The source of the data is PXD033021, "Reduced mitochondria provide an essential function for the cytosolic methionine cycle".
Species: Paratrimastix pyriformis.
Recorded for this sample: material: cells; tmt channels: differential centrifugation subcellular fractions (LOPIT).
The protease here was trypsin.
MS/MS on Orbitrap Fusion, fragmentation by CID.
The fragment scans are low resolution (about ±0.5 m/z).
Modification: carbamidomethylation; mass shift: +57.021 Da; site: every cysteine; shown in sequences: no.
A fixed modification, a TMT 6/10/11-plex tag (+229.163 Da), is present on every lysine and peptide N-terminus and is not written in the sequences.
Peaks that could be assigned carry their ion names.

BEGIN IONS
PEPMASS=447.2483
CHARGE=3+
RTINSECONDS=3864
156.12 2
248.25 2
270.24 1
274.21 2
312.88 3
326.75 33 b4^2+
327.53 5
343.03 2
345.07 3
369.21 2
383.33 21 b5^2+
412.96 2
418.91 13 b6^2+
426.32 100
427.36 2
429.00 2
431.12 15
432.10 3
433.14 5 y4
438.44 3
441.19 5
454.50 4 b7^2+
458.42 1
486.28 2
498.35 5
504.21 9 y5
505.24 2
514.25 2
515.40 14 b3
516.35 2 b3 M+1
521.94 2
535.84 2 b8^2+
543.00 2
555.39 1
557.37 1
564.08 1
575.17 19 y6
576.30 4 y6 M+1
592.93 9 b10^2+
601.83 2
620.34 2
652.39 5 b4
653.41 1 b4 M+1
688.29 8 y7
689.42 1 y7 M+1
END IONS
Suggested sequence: TALHIAAYGGH, probability 0.99
PTMs: only the fixed ones | Molecular formula: C58[13C]4H95N16[15N]O16 | Theoretical neutral mass: 1338.7247 Da | Precursor error: -1.2 ppm | Intensity explained: 46% | Cleavages seen: 7 of 10 | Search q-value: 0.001 | Observed mass: 1338.723 Da | Order not shown by the fragments: T1-L3